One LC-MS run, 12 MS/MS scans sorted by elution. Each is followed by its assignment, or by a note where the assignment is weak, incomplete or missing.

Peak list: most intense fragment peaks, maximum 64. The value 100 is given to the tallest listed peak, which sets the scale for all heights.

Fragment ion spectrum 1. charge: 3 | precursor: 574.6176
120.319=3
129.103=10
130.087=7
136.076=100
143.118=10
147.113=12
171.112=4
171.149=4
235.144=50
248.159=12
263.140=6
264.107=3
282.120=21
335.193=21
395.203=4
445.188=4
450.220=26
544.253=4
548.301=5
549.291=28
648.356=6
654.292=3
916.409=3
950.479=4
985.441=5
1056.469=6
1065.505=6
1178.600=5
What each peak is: -
Assignment: none found
Precursor neutral mass: 1720.831 Da

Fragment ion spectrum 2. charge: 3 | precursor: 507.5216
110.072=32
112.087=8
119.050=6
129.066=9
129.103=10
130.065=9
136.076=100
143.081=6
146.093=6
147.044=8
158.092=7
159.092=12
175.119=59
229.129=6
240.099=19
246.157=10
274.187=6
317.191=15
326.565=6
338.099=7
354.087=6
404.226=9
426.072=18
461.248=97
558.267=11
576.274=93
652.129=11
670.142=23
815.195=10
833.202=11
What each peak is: -
Assignment: unknown
Precursor neutral mass: 1519.543 Da

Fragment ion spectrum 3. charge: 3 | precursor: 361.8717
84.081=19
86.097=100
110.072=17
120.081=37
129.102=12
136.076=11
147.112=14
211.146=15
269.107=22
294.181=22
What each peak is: 147.112 y1 | 294.181 y2 | 269.107 b2 | 129.102 y1-H2O | 211.146 internal PL | 84.081 immonium K-NH3 | 86.097 immonium L/I | 110.072 immonium H | 120.081 immonium F
Assignment: MHPLTPLFK
Probability correct: 0.70
Not ruled out: other, probability 0.30
Precursor neutral mass: 1082.593 Da

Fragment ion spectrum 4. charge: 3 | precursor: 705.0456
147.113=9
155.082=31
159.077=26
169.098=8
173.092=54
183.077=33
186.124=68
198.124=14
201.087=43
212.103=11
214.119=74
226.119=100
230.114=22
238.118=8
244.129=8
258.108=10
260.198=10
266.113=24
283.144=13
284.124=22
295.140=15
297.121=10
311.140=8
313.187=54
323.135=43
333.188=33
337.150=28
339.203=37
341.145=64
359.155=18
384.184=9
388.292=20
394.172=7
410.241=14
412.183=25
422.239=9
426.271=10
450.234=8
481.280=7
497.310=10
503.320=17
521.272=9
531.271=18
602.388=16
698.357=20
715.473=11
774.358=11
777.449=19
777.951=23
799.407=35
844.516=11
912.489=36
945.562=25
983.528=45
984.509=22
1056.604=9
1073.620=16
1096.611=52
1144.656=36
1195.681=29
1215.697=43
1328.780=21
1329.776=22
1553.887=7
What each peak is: -
Assignment: unassigned
Precursor neutral mass: 2112.115 Da
A peptide near this m/z would explain some peaks: EATGAEPQIAAQTEIVDKLK (3+, m/z 704.71): 147.113 y1 | 201.087 b2 | 260.198 y2 | 359.155 b4 | 388.292 y3 | 503.320 y4 | 602.388 y5 | 715.473 y6 | 844.516 y7 | 945.562 y8 | 1073.620 y9 | 1144.656 y10 | 1215.697 y11 | 1328.780 y12 | 1553.887 y14

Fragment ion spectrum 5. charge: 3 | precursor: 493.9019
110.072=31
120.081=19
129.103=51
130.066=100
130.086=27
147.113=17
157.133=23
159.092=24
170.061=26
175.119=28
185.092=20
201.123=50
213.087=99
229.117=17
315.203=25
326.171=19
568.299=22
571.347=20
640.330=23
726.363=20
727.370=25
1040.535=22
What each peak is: -
Assignment: unassigned
Precursor neutral mass: 1478.684 Da

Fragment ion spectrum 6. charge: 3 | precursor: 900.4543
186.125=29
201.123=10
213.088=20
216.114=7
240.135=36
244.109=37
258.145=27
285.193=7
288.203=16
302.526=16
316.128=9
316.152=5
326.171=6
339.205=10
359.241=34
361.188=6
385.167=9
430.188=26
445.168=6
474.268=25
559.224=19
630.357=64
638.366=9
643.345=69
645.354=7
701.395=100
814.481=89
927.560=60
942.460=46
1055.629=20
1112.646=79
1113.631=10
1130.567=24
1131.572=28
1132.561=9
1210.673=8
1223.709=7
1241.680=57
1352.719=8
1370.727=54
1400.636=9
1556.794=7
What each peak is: -
Assignment: no confident match
Precursor neutral mass: 2698.341 Da

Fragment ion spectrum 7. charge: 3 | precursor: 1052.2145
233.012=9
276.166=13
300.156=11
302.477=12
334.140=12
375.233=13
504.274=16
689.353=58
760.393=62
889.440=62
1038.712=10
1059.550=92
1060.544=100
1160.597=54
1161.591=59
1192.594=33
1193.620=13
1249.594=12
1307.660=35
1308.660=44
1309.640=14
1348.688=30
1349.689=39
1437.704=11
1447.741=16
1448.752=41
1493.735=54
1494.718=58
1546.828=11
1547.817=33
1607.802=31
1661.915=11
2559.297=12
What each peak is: -
Assignment: no reliable match
Precursor neutral mass: 3153.622 Da
A peptide near this m/z would explain some peaks: GLAQSLNEHEIGVVVLGEFTGIEAGQEVTR (3+, m/z 1051.54): 276.166 y2 | 375.233 y3 | 504.274 y4 | 689.353 y6 | 760.393 y7 | 889.440 y8 | 1160.597 y11 | 1192.594 b11 | 1307.660 y12 | 1348.688 b13 | 1546.828 b15

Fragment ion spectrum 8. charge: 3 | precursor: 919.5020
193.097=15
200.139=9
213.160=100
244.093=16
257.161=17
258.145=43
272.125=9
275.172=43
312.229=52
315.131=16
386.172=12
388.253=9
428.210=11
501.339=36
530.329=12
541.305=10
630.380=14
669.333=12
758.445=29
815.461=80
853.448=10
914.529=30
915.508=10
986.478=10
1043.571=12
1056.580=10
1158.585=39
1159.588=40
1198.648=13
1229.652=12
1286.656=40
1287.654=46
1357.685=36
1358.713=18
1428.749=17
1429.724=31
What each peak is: -
Assignment: none found
Precursor neutral mass: 2755.484 Da

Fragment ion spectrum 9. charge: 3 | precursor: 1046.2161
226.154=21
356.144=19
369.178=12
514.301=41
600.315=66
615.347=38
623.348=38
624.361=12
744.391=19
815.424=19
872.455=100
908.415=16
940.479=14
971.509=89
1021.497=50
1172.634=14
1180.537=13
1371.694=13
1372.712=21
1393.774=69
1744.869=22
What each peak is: -
Assignment: no confident match
Precursor neutral mass: 3135.626 Da
A peptide near this m/z would explain some peaks: VSMPKPSNVPEELTALAAETVVGAETPIER (3+, m/z 1045.88): 514.301 y4 | 615.347 y5 | 744.391 y6 | 815.424 y7 | 971.509 y9

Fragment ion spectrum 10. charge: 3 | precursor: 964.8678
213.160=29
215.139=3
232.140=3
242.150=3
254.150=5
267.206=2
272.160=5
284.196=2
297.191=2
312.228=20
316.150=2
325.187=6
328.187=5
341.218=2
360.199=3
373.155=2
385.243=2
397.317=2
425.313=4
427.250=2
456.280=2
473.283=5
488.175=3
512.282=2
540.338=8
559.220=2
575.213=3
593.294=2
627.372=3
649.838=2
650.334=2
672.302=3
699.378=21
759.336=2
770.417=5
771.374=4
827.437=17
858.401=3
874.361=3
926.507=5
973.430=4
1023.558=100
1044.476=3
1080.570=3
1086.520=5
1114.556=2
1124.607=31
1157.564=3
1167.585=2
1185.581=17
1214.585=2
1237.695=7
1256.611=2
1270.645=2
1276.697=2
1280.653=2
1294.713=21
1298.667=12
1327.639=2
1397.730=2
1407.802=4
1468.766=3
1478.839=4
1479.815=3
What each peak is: -
Assignment: unidentified
Precursor neutral mass: 2891.582 Da

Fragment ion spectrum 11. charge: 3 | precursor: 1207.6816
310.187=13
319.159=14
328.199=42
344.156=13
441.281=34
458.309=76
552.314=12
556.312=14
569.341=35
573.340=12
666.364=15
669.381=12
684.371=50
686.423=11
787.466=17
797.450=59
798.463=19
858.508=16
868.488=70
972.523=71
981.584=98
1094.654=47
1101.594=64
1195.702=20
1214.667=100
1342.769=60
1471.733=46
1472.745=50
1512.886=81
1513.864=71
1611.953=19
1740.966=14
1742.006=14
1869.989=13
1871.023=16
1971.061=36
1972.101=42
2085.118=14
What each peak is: -
Assignment: not identified
Precursor neutral mass: 3620.023 Da
A peptide near this m/z would explain some peaks: KAQLQDIAILTGGQVITEEVGLKLENATLDLLGR (3+, m/z 1207.35): 328.199 b3 | 441.281 b4 | 458.309 y4 | 569.341 b5 | 684.371 b6 | 686.423 y6 | 787.466 y7 | 797.450 b7 | 858.508 y8 | 868.488 b8 | 1094.654 b10 | 1101.594 y10 | 1195.702 b11 | 1214.667 y11 | 1342.769 y12 | 1611.953 y15

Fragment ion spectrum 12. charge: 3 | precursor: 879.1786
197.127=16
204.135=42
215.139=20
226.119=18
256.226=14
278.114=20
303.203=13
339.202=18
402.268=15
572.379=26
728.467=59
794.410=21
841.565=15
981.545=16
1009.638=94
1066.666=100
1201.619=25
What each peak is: -
Assignment: unknown
Precursor neutral mass: 2634.514 Da

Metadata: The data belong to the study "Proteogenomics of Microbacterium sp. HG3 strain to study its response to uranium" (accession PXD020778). Organism of origin: Microbacterium sp. Recorded for this sample: strain: HG3. Enzyme used for proteolysis: trypsin. Instrument | Q Exactive HF.